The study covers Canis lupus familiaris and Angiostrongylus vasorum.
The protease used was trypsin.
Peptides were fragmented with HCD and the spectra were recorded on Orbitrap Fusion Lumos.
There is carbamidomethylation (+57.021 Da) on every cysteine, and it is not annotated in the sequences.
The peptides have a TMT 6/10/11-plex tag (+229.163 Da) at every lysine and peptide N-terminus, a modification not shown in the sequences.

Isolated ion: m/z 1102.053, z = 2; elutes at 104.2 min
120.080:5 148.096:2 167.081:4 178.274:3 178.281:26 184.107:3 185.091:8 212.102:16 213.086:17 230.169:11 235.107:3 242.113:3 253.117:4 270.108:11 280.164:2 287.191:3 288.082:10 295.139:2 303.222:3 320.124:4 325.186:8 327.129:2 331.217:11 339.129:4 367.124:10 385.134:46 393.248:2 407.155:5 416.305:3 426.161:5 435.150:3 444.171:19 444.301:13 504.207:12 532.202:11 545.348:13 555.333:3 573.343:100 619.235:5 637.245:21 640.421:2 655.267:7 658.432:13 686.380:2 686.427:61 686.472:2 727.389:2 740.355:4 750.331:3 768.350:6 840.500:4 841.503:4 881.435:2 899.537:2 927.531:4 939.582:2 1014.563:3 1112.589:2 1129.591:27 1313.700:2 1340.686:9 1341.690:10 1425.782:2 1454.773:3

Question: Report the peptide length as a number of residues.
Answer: The peptide is 19 residues long.

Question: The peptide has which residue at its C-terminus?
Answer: Serine [S].

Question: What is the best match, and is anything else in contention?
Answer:
- TLEIPGSSDPNIIPDGDFS: 0.99

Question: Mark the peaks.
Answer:
120.080,Imm-F
184.107,int. PN-28
185.091,int. DP-28
212.102,int. PN
213.086,int. DP
230.169,intact tag
235.107,y2-18
242.113,int. PGS
253.117,y2
270.108,int. PDG
288.082,int. DGD
303.222,a1
320.124,int. GDF
325.186,int. PNI
327.129,int. DPN
331.217,b1
385.134,int. PDGD
407.155,y4-18
416.305,a2
435.150,int. DGDF
444.171,int. PGSSD
444.301,b2
532.202,int. PDGDF
545.348,a3
555.333,b3-18
573.343,b3
619.235,y6-18
637.245,y6
658.432,a4
686.427,b4
750.331,y7
840.500,b6
841.503,b6 M+1
899.537,a7
927.531,b7
1014.563,b8
1129.591,b9
1340.686,b11
1341.690,b11 M+1

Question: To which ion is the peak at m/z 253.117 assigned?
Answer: m/z 253.117: y2, the last 2 residues (FS), charge 1+.